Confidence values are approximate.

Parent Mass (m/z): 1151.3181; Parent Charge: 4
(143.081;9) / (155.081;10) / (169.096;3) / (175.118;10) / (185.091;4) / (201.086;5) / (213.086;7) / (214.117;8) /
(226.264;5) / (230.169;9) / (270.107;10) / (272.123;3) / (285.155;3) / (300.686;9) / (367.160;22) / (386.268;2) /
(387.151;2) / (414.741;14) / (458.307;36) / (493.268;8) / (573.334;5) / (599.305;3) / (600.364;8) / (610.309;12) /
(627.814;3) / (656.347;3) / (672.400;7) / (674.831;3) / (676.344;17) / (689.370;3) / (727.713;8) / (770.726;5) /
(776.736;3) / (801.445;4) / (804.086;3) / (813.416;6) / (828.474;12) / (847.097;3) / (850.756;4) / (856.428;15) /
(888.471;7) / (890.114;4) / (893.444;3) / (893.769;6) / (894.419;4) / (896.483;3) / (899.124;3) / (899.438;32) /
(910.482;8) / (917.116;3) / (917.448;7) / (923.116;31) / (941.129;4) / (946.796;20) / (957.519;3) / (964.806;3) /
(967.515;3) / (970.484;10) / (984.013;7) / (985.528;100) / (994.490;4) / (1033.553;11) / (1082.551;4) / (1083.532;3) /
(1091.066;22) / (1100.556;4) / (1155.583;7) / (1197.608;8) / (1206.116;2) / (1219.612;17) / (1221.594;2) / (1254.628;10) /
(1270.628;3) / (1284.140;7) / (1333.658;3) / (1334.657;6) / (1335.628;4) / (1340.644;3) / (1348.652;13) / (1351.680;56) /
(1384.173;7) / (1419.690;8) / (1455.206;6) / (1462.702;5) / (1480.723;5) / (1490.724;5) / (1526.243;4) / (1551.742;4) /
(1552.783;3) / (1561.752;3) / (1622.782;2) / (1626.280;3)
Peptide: (+229.16)-RVDIDEFDENK(+229.16)FVDEQEEAAAAAAEPGPDPSEVDGLLR
Confidence in the match: 0.99
Formula: C193[13C]8H311N49[15N]2O72; Theoretical neutral mass: 4601.2451 Da; Matched intensity: 89%; Bond coverage: 32 of 37; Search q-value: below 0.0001; Taxon: Homo sapiens; Neutral mass: 4601.243 Da
Peak identities: 143.081 is int AA; 155.081 is int PG; 175.118 is y1; 185.091 is int PS; 201.086 is int EA; 213.086 is int PD; 214.117 is int AAA; 230.169 is tag ion; 270.107 is int GPD; 272.123 is int EAA; 285.155 is int AAAA; 300.686 is b3²⁺; 367.160 is int PGPD; 386.268 is b1; 387.151 is int EQE; 414.741 is b5²⁺; 458.307 is y4; 493.268 is y9²⁺; 573.334 is y5; 599.305 is y11²⁺; 600.364 is b3; 610.309 is b8²⁺; 627.814 is y12²⁺; 656.347 is b12³⁺; 672.400 is y6; 674.831 is b9²⁺; 676.344 is y13²⁺; 689.370 is b13³⁺; 727.713 is b14³⁺; 770.726 is b15³⁺; 801.445 is y7; 813.416 is b16³⁺; 828.474 is b5; 856.428 is b17³⁺; 888.471 is y8; 899.438 is b18³⁺; 910.482 is b11²⁺; 923.116 is b19³⁺; 946.796 is b20³⁺; 957.519 is b6; 967.515 is y9-H2O; 970.484 is b21³⁺; 984.013 is b12²⁺; 985.528 is y9; 1033.553 is b13²⁺; 1082.551 is y10-H2O; 1083.532 is y10-NH3; 1091.066 is b14²⁺; 1100.556 is y10; 1155.583 is b15²⁺; 1197.608 is y11; 1219.612 is b8; 1254.628 is y12; 1284.140 is b17²⁺; 1333.658 is y13-H2O; 1334.657 is y13-NH3; 1348.652 is b9; 1351.680 is y13; 1384.173 is b19²⁺; 1419.690 is b20²⁺; 1455.206 is b21²⁺; 1462.702 is b10; 1480.723 is y14; 1490.724 is b22²⁺; 1526.243 is b23²⁺; 1561.752 is b24²⁺; 1622.782 is y16; 1626.280 is b25²⁺

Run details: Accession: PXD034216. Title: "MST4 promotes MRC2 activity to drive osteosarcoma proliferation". Source species: Homo sapiens. Conditions of this sample: strain: SaOS-2; material: osteosarcoma cells; tmt mix: MST4 overexpression and empty vector control, three replicates each. The digesting enzyme was trypsin. The measurements used Orbitrap Fusion as the mass spectrometer and HCD for fragmentation.